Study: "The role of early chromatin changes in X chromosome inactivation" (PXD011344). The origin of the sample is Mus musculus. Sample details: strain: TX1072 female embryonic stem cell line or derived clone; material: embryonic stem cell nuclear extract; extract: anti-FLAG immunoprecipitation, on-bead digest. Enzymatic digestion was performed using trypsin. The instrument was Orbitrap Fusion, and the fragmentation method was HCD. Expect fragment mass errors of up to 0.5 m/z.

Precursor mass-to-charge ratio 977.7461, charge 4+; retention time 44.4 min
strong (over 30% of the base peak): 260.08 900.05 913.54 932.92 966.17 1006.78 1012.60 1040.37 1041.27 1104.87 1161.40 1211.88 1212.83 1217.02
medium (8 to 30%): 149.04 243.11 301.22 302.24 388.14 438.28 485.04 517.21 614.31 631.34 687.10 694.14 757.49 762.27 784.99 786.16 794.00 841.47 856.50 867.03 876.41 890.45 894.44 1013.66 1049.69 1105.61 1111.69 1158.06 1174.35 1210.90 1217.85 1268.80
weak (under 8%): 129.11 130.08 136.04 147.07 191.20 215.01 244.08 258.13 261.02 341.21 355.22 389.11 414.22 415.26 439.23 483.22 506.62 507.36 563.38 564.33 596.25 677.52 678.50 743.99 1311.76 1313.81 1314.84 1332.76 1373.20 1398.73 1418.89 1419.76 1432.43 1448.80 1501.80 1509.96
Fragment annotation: y1 +K = 147.07, y3 +PP = 341.21, y4 +P = 438.28, y6 +YR = 757.49, y7 +V = 856.50, y8 +G = 913.54, y9 +V = 1012.60, y10 +V = 1111.69, y13 +HAV = 1418.89, y18++ = 1040.37, y19++ +E = 1104.87, y20++ +L = 1161.40, y21++ +T = 1211.88, y26+++ = 1006.78, y30+++ = 1174.35, y31+++ +Q = 1217.02, b2 +MQ = 260.08, b3 +Q = 388.14, b4 +E = 517.21, b5 +N = 631.34, b6 +M = 762.27, b7 +K = 890.45, b11++ = 687.10, b13++ +LT = 794.00, b21++ = 1313.81, b21+++ = 876.41, b22+++ +A = 900.05, b23++ +V = 1398.73, b23+++ = 932.92, b24+++ +V = 966.17, b28+++ = 1105.61, y1-H2O = 129.11, b2-NH3 = 243.11, y11 or y31-H2O+++ = 1210.90, imm. Y = 136.04, b3 isotope = 389.11, y4 isotope = 439.23, y9 isotope = 1013.66
Assignment: MQQENMKPQEQLTLEPYERDHAVVVGVYRPPPK with an M+1 precursor
Est. probability: 60%
Other contenders: MQQENMKPQEQLTLEPYER[Deamidated]DHAVVVGVYRPPPK (confidence 15%); MQQENMKPQEQ[Deamidated]LTLEPYERDHAVVVGVYRPPPK (confidence 5%)